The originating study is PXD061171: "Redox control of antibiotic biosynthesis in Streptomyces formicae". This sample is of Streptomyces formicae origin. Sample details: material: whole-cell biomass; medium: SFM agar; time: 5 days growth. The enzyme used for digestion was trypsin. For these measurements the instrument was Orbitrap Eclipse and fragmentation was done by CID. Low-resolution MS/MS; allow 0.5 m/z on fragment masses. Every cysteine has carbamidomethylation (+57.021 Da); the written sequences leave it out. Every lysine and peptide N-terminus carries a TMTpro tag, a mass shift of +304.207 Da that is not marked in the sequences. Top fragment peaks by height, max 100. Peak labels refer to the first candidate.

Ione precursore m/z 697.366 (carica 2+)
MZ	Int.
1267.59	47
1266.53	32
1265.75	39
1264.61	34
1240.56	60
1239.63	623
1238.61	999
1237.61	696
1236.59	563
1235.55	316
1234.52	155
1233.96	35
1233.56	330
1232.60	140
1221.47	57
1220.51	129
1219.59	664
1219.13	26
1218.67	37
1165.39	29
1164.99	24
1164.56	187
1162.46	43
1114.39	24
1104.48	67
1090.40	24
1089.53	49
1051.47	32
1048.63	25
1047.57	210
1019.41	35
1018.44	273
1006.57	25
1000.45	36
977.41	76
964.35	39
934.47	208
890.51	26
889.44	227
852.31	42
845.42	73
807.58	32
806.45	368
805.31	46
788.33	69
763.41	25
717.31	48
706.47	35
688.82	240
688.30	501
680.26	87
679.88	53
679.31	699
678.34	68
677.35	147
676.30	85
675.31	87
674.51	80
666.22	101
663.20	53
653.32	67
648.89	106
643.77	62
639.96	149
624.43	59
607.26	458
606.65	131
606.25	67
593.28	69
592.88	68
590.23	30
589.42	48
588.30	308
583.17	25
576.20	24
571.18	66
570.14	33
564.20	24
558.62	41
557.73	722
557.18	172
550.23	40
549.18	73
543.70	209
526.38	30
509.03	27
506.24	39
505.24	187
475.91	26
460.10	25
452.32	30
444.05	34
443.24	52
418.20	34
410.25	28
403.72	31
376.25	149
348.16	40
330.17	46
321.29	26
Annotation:
- 588.30: y5
- 717.31: y6
- 889.44: y8
- 1018.44: y9
- 376.25: b1
- 505.24: b2
- 606.25: b3
- 677.35: b4
- 806.45: b5
- 934.47: b6
- 1047.57: b7
- 1104.48: b8
- 1219.59: b9
- 330.17: y3-NH3
- 443.24: y4-NH3
- 1000.45: y9-H2O
- 348.16: a1
- 688.30: precursor-H2O(2+)
- 506.24: b2 M+1
- 589.42: y5 M+1
- 678.34: b4 M+1
- 807.58: b5 M+1
- 890.51: y8 M+1
- 1019.41: y9 M+1
- 1048.63: b7 M+1
- 1220.51: b9 M+1
What it could be: {"AETAEQLGDR": "99%"}
Modified residues: only the fixed ones | Calculated mass: 1392.7170 Da | Share of listed intensity explained: 30% | Backbone bonds with an ion: 9 of 9 | Protein: L-fuco-beta-pyranose dehydrogenase (KY5_1356c, A0A291Q4I1) | Protein positions: 128-137